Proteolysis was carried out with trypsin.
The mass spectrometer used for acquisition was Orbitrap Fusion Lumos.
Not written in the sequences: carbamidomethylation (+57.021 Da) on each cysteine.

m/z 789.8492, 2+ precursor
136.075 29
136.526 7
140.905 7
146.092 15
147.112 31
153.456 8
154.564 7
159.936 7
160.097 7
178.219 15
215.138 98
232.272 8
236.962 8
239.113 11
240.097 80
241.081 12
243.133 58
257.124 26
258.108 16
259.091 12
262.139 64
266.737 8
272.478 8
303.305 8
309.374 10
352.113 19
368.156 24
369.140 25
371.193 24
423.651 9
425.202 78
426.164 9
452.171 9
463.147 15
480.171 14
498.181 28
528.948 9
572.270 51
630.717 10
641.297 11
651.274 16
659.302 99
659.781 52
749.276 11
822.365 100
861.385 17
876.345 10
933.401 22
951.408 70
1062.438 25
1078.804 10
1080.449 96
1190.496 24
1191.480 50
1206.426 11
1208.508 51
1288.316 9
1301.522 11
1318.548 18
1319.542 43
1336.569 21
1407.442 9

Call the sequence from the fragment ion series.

Precursor neutral mass is 1577.684 Da (m/z 789.8492, charge state 2+).

y-ion ladder, read starting at the C-terminus, from H2O plus a proton (19.018):
y1 147.112: +128.094 = K
y2 262.139: +115.027 = D
y3 425.202: +163.063 = Y
y4 572.270: +147.068 = F
y5 659.302: +87.032 = S
y6 822.365: +163.063 = Y
y7 951.408: +129.043 = E
y8 1080.449: +129.041 = E
y9 1208.508: +128.059 = Q
y10 1336.569: +128.061 = Q
Step from the final y ion to the whole peptide (MH+): 242.12 = maybe E + L/I, or K + N; order not shown

From a start of one proton (1.007), the b ions read from the N-terminal end:
b2 243.133: +242.126 = maybe E + L/I, or K + N; order not shown
b3 371.193: +128.060 = Q

Result: <gap 242.126>QQEEYSFYDK, incomplete where a mass is shown.

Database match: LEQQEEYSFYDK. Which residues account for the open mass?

LE accounts for the 242.126 gap (calc. 242.127).
Its calculated mass is 1577.689 Da, and the precursor gives 1577.684.

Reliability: 0.99
Ions assigned:
* 136.075 = imm Y
* 147.112 = y(1)
* 215.138 = a(2)
* 240.097 = internal-EQ-H2O
* 241.081 = internal-EE-H2O
* 243.133 = b(2)
* 257.124 = internal-QQ
* 258.108 = internal-EQ
* 259.091 = internal-EE
* 262.139 = y(2)
* 371.193 = b(3)
* 425.202 = y(3)
* 426.164 = internal-FYD
* 572.270 = y(4)
* 641.297 = y(5)-H2O
* 659.302 = y(5)
* 659.781 = y(10)-H2O^2
* 822.365 = y(6)
* 933.401 = y(7)-H2O
* 951.408 = y(7)
* 1062.438 = y(8)-H2O
* 1080.449 = y(8)
* 1190.496 = y(9)-H2O
* 1191.480 = y(9)-NH3
* 1208.508 = y(9)
* 1318.548 = y(10)-H2O
* 1319.542 = y(10)-NH3
* 1336.569 = y(10)